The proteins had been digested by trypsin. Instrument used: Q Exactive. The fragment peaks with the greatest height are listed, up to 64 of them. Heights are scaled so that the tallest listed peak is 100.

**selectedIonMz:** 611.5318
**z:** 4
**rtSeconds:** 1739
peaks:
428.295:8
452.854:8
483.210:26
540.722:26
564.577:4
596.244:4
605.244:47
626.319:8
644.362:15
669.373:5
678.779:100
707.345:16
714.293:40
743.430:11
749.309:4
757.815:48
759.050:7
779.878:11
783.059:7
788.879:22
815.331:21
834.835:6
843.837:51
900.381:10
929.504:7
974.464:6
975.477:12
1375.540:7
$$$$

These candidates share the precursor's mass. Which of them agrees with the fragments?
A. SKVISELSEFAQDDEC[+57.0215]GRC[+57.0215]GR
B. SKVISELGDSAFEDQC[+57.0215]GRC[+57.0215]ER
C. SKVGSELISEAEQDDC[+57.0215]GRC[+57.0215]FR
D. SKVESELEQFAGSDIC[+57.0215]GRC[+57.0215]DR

B; SKVISELGDSAFEDQC[+57.0215]GRC[+57.0215]ER. Number of matched b and y ions: 4 for A, 13 for B, 1 for C and 0 for D.

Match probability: 0.99
Assigned peaks:
| m/z | ion |
|---|---|
| 428.295 | b_4+ |
| 452.854 | y_10+++ |
| 483.210 | y_7++ |
| 540.722 | y_8++ |
| 596.244 | y_9-H2O++ |
| 605.244 | y_9++ |
| 644.362 | b_6+ |
| 678.779 | y_10++ |
| 714.293 | y_11++ |
| 749.309 | y_12-NH3++ |
| 757.815 | y_12++ |
| 815.331 | y_13++ |
| 834.835 | y_14-H2O++ |
| 843.837 | y_14++ |
| 900.381 | y_15++ |
| 929.504 | b_9+ |